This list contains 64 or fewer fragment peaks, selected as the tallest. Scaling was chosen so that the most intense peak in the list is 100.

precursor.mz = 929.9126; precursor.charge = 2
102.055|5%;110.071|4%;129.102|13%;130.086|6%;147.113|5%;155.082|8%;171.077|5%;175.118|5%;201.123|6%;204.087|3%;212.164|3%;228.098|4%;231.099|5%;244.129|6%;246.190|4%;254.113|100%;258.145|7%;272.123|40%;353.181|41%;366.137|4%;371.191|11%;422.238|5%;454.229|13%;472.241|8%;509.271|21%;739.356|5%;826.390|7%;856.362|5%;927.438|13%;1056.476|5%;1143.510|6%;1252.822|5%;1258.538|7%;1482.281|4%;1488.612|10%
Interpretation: [Acetyl]-GATVTEDSETSTESFQK
Estimated probability: 99%
PTMs: acetylation on the N-terminus
Theoretical neutral mass: 1857.8116 Da
Error: -0.5 ppm
Backbone bonds with an ion: 13 of 16
Source protein: Ankyrin-2 (ANK2, Q01484)
Protein positions: 2293-2309
Taxon: Homo sapiens
Order taken from the database: G1-A2, T12-E13, F15-Q16
Peak identities: 102.055 (immonium E) | 129.102 (y1-H2O) | 130.086 (y1-NH3) | 147.113 (y1) | 171.077 (b2) | 201.123 (int TV) | 231.099 (int TE) | 244.129 (a3) | 254.113 (b3-H2O) | 258.145 (y2-NH3) | 272.123 (b3) | 353.181 (b4-H2O) | 371.191 (b4) | 422.238 (y3) | 454.229 (b5-H2O) | 472.241 (b5) | 509.271 (y4) | 739.356 (y6) | 826.390 (y7) | 927.438 (y8) | 1056.476 (y9) | 1143.510 (y10) | 1258.538 (y11) | 1488.612 (y13)

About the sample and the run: Origin (species): Homo sapiens. Recorded for this sample: run type: fraction series; material: post-mortem brain tissue; clinical group: dementia; fraction: ERLIC fraction 19. Peptides were produced with trypsin as the protease. MS2 fragmentation method: HCD.